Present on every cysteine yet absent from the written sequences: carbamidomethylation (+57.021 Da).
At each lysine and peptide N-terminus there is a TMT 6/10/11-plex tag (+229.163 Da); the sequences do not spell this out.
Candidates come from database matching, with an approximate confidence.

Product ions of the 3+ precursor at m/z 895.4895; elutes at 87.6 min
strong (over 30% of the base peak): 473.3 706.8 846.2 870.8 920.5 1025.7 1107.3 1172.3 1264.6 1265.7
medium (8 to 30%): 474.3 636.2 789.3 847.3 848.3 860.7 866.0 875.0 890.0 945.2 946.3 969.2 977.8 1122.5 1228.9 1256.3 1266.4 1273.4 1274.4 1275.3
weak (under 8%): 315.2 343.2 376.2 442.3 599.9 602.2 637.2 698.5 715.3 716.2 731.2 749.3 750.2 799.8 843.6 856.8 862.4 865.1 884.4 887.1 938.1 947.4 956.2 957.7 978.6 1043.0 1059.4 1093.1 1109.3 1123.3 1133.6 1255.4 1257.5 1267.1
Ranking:
#1 LVCEDVNVDRFYPVLYPK [99%]
Monoisotopic mass: 2683.4449 Da | Mass error: +0.6 ppm | Cleavages seen: 14 of 17 | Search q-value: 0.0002 | Species: Mus musculus | Measured neutral mass: 2683.447 Da
Fragment ions:
920.5 y13(2+)
706.8 y9(2+) or b10-NH3(2+)
870.8 y12(2+) or b12(2+)
846.2 b5
945.2 b6
847.3 b5 isotope
1122.5 y16(2+)
636.2 y3
946.3 b6 isotope
1273.4 b9
977.8 y14(2+)
848.3 y5
789.3 b11(2+)
715.3 b10(2+)
376.2 y1
749.3 y4
343.2 b1
731.2 b4
750.2 y4 isotope
602.2 b3
1059.4 b7

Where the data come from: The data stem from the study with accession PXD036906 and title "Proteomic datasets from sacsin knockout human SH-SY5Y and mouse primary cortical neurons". The specimen is from Mus musculus. The proteins had been digested by trypsin. How were the ions fragmented? By CID. Fragment tolerance: 0.5 m/z.